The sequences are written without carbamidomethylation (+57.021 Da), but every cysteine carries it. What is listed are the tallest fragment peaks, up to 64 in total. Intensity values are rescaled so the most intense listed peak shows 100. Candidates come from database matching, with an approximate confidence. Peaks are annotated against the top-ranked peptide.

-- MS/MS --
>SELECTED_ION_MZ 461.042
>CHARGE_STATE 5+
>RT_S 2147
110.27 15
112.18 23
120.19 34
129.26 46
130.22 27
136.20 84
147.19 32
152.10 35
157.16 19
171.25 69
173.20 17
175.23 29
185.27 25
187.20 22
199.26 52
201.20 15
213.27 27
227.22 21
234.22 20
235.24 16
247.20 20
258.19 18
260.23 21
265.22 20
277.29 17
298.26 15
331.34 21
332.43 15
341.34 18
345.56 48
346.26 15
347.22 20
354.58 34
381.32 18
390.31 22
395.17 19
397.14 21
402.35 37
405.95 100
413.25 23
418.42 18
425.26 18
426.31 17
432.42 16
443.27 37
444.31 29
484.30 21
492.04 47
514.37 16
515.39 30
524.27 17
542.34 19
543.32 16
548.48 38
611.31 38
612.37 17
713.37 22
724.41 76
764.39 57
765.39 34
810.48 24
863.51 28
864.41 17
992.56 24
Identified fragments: y(1) +K = 147.19; y(3) +HE = 413.25; y(4) +A = 484.30; y(6) +TK = 713.37; y(7) +P = 810.48; y(7)^2+ = 405.95; y(9)^2+ +GD = 492.04; y(10)^2+ +L = 548.48; b(3)^2+ +YFR = 234.22; b(6) +PAE = 764.39; b(7) +V = 863.51; b(7)^2+ = 432.42; b(8) +E = 992.56; y(1)-H2O = 129.26; y(2)-H2O = 258.19; y(3)-H2O = 395.17; imm H = 110.27; imm F = 120.19; imm Y = 136.20; b(6) 13C = 765.39; b(7) 13C = 864.41
Sequences that fit:
* YFRPAEVETLLGDPTKAHEK, probability 0.99
Formula: C104H161N27O32
Monoisotopic mass: 2300.1801 Da
Backbone bonds with an ion: 11 of 19
Species: Escherichia coli
Order taken from the database: Y1-R3, P4-E6, T9-L10, G12-D13, T15-K16, H18-E19

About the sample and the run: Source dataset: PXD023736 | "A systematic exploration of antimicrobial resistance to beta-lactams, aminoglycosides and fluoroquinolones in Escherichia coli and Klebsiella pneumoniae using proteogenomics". The analysed material came from Escherichia coli. Overnight Mueller-Hinton II broth cultures pelleted; lysis in deoxycholate buffer with heat and sonication, reduction, alkylation, acetone precipitation, trypsin digestion; nano-LC C18 90-min gradient, Orbitrap Fusion Lumos DDA, HCD with ion trap MS/MS. Experimental condition: material: cell pellet; medium: Mueller-Hinton II broth; time: overnight culture. Peptides were produced with trypsin as the protease. Data were collected with HCD fragmentation on Orbitrap Fusion Lumos. Low-resolution MS/MS; allow 0.5 m/z on fragment masses.